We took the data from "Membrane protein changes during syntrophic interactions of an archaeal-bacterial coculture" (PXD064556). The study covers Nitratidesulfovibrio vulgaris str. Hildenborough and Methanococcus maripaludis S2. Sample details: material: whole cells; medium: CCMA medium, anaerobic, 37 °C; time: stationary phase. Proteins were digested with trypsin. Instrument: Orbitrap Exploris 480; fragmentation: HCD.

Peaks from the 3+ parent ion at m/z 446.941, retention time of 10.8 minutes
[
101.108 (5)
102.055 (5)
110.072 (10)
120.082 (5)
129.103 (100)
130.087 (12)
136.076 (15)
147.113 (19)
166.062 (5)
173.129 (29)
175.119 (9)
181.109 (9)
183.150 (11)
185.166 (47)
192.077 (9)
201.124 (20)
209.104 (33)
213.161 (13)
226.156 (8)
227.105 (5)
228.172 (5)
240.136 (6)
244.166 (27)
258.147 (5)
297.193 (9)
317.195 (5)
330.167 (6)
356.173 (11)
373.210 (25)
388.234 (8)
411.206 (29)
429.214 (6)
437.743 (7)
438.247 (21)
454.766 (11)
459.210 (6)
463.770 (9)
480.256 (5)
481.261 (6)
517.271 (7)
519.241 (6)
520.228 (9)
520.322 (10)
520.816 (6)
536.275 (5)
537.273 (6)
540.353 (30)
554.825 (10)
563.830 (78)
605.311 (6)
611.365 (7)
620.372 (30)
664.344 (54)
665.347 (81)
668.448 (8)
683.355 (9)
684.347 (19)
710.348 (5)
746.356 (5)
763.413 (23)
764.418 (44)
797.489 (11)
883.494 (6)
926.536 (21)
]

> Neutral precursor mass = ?
The value is 1337.801 Da, the product of (m/z − 1.00728) and 3.

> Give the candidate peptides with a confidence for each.
VLSIEEKPAKPK, almost certain, 99%

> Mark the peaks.
101.108 immonium K | 102.055 immonium E | 129.103 y1-H2O | 130.087 y1-NH3 | 147.113 y1 | 185.166 a2 | 213.161 b2 | 226.156 y2-H2O | 244.166 y2 | 297.193 internal KPA | 330.167 internal SIE | 454.766 y8-H2O++ | 459.210 internal SIEE | 463.770 y8++ | 540.353 y5 | 554.825 y10-H2O++ | 563.830 y10++ | 611.365 y11-H2O++ | 620.372 y11++ | 668.448 y6 | 797.489 y7 | 926.536 y8
Probably mixed in: AHFYPEK [z=2] - 209.104 b2 | 356.173 b3 | 373.210 y3 | 519.241 b4 | 536.275 y4